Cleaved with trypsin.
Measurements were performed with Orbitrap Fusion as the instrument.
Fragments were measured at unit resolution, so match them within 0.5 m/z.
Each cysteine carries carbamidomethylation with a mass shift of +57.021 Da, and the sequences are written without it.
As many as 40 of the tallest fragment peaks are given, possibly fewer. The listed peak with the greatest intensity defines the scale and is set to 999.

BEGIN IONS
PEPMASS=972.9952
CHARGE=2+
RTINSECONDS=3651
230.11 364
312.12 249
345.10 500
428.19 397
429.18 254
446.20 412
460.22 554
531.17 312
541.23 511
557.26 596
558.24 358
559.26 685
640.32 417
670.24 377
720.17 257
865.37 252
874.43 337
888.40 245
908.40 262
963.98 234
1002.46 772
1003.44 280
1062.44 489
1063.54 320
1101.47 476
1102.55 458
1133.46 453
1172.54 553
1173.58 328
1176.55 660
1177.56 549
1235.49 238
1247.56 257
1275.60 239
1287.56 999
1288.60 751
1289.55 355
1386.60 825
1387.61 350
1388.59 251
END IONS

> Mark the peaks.
b2: 230.11
b3: 345.10
b4-H2O: 428.19
b4: 446.20
y4: 460.22
b5-H2O: 541.23
y5 or b5: 559.26
b6-H2O: 640.32
precursor-H2O++: 963.98
y9: 1002.46
y9 isotope: 1003.44
y10: 1101.47
y11: 1172.54
y11 isotope: 1173.58
y12: 1287.56
y12 isotope: 1288.60
y13 or b13: 1386.60

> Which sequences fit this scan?
TQDTLVDAVENAEVAEIK
Probability: 0.99
Not ruled out: none

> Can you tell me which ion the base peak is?
It is y12 at m/z 1287.56: the last 12 residues (DAVENAEVAEIK), charge 1+.